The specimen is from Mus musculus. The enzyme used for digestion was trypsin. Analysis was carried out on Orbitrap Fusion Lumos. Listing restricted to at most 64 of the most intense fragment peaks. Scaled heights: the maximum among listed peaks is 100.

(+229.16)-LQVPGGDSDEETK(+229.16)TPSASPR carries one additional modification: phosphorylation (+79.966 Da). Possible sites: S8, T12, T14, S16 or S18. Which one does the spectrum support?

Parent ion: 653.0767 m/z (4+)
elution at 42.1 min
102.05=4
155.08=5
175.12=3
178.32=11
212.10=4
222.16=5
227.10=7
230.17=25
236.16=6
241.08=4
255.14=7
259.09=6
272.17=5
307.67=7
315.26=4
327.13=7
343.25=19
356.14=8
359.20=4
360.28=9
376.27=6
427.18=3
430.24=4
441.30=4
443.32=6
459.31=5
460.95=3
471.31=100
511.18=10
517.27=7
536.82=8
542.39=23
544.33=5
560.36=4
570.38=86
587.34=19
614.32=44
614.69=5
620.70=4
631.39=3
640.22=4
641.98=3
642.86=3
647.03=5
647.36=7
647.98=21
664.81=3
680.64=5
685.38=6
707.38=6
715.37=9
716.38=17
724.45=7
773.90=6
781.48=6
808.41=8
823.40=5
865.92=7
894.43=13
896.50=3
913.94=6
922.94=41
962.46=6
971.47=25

Placement on S8 fits y9++ at 587.34, y11++ at 716.38 and y12++ at 773.90; placement on T12 does not. When tested against y9++ at 587.34, y7+ at 715.37 and y11++ at 716.38, the placement at S8 holds and the placement at T14 does not. Looking at y9++ at 587.34, y6+ at 614.32 and y11++ at 716.38, the match is with S8, not with S16. The modification resides on S8; written in full, (+229.16)-LQVPGGDS(+79.97)DEETK(+229.16)TPSASPR.

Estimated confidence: 0.98
Annotation:
| m/z | ion |
|---|---|
| 102.05 | imm E |
| 155.08 | internal-PG |
| 175.12 | y1+ |
| 212.10 | internal-PGG |
| 230.17 | tag ion |
| 241.08 | internal-EE-H2O |
| 255.14 | y2-NH3+ |
| 259.09 | internal-EE |
| 272.17 | y2+ |
| 307.67 | y6++ |
| 315.26 | a1+ |
| 327.13 | internal-PGGD |
| 343.25 | b1+ |
| 359.20 | y3+ |
| 430.24 | y4+ |
| 441.30 | internal-TK(+229.16)-H2O |
| 443.32 | a2+ |
| 459.31 | internal-TK(+229.16) |
| 471.31 | b2+ |
| 517.27 | y5+ |
| 536.82 | y8++ |
| 542.39 | a3+ |
| 560.36 | internal-TK(+229.16)T |
| 570.38 | b3+ |
| 587.34 | y9++ |
| 614.32 | y6+ |
| 642.86 | y10-H2O++ |
| 680.64 | y17+++ |
| 707.38 | y11-H2O++ |
| 715.37 | y7+ |
| 716.38 | y11++ |
| 724.45 | b5+ |
| 773.90 | y12++ |
| 781.48 | b6+ |
| 808.41 | y13-H3PO4++ |
| 865.92 | y14-H3PO4++ |
| 894.43 | y15-H3PO4++ |
| 896.50 | b7+ |
| 922.94 | y16-H3PO4++ |
| 971.47 | y17-H3PO4++ |